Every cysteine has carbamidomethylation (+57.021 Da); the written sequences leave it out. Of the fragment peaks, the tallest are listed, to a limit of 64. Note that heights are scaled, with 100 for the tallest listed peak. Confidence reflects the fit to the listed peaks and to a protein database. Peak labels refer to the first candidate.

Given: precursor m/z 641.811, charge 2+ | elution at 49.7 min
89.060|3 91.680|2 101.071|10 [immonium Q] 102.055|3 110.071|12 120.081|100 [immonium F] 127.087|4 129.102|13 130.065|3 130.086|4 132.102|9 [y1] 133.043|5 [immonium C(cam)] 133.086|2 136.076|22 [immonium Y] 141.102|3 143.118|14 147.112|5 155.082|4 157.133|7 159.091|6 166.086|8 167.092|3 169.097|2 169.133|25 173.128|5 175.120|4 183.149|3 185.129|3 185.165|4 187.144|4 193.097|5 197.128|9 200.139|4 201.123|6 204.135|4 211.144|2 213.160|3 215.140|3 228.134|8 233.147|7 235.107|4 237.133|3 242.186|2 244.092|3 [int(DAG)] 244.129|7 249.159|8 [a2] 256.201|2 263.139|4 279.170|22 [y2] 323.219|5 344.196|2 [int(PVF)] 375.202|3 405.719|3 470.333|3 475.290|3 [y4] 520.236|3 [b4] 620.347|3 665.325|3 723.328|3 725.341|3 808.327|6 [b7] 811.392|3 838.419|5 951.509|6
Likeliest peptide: YLQDAGCPVFL
How sure: uncertain, 50%

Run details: Recorded for this sample: genotype: wild type; material: liver. The enzyme used for digestion was trypsin. Fragmentation by HCD.